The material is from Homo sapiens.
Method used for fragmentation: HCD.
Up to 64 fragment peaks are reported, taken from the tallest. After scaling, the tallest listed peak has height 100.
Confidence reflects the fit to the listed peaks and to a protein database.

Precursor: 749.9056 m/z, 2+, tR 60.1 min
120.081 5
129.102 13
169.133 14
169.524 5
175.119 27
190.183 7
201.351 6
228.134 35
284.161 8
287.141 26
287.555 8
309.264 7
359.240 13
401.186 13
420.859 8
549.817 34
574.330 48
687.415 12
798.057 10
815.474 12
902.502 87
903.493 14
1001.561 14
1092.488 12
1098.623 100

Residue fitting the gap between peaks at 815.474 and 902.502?
Gap of 87.028 observed, consistent with residue mass 87.032 for serine (S).

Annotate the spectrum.
  175.119 y1 +R
  359.240 y3 +AI
  574.330 y5 +SQ
  687.415 y6 +L
  815.474 y7 +Q
  902.502 y8 +S
  1098.623 y10 +PV
  549.817 y10^2
  287.141 b2 +[+42.0106]-ML
  401.186 b3 +N
  228.134 LN internal
  284.161 PVS internal

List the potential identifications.
[+42.0106]-MLNPVSQLSQAIR
Probability: 0.99

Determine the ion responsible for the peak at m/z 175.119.
m/z 175.119 is assigned as y1, that is, the last residue (R), charge 1+.

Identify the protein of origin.
Centrosomal protein of 170 kDa protein B (CEP170B, Q9Y4F5), residues 1436 to 1448.